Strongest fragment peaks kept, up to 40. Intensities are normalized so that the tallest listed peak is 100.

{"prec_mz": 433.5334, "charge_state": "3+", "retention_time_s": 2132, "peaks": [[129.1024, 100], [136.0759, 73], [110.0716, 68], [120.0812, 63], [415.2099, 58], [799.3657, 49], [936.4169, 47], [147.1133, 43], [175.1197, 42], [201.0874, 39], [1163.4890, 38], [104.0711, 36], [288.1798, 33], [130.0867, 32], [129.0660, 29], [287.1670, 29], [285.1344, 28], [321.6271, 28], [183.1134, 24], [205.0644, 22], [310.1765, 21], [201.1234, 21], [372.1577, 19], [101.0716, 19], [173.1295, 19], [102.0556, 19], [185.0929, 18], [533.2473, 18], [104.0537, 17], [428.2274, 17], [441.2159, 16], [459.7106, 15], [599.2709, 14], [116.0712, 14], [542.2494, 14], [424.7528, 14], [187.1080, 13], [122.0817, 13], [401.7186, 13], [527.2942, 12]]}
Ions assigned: [(147.1133, "y1+"), (310.1765, "y2+"), (441.2159, "y3+"), (799.3657, "y6+"), (936.4169, "y7+"), (542.2494, "y8++"), (599.2709, "y9++"), (129.1024, "y1-H2O+"), (130.0867, "y1-NH3+"), (459.7106, "y7-H2O++"), (533.2473, "y8-H2O++"), (285.1344, "FH internal"), (101.0716, "imm Q"), (102.0556, "imm E"), (104.0537, "imm M"), (110.0716, "imm H"), (120.0812, "imm F"), (136.0759, "imm Y")]
Rank 1: TNFHTEQMYK [0.99]
Modifications: none
Formula: C57H83N15O18S
Theoretical neutral mass: 1297.5761 Da
Precursor mass error: +1.7 ppm
Intensity explained: 54%
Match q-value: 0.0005
Protein: Actin-related protein 2/3 complex subunit 4 (ARPC4, P59998)
Position in protein: 119-128
Observed mass: 1297.578 Da

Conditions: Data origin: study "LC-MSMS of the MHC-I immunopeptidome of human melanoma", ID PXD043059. The sample analysed here came from Homo sapiens. Sample details: extract: MHC class I immunoprecipitated peptides. No enzymatic digestion preceded the measurement of these peptides. The peptides were measured on orbitrap.